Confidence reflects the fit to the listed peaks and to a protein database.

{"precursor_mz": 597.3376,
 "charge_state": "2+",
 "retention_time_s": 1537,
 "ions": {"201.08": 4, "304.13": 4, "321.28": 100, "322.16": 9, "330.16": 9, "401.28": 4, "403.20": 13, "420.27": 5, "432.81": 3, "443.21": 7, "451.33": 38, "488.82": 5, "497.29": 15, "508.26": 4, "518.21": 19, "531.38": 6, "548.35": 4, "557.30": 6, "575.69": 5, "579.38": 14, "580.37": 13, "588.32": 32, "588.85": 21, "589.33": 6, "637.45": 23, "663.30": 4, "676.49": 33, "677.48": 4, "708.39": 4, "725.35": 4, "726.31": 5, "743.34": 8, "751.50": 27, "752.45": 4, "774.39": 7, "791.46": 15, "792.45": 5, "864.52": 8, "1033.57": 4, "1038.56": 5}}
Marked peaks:
mz,ion
451.33,y1
580.37,y2
637.45,y3
751.50,y4
864.52,y5
432.81,y5 2+
497.29,y6 2+
201.08,b2
330.16,b3
443.21,b4
557.30,b5
743.34,b7
725.35,b7-H2O
726.31,b7-NH3
588.32,parent-H2O 2+
752.45,y4 isotope
Candidates: {"TVEINGEK(tmtpro)": "99%"}
Modified residues: a TMTpro tag on K8
Calculated monoisotopic mass: 1192.6624 Da
Mass error: -1.5 ppm
Matched intensity: 41%
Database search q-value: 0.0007

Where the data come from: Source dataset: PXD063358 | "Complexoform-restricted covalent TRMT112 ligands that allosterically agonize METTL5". In terms of species, the sample is from Homo sapiens. Ramos cells treated with competitors (50 µM, 3 h) then alkyne probes (10 µM, 1 h); lysate click-conjugated to biotin-azide, streptavidin-enriched, on-bead trypsin digest, TMT labelled, fractionated; C18 nanoLC, Orbitrap MS3-based TMT quantification. Sample details: strain: Ramos; material: cells; extract: streptavidin enrichment of probe-labelled proteins (protein-directed ABPP); method: TMT multiplex, MS3, Orbitrap; multiplexed conditions: DMSO or competitors FWG-1A, FWG-1B, FWG-2A, FWG-2B (50 µM, 3 h) followed by alkyne probes FWG-3A, FWG-3B, FWG-4A, FWG-4B (10 µM, 1 h); fraction: 03. Digest: trypsin. For these spectra the fragmentation method was CID. Fragment masses are of low resolution, good to about 0.5 m/z.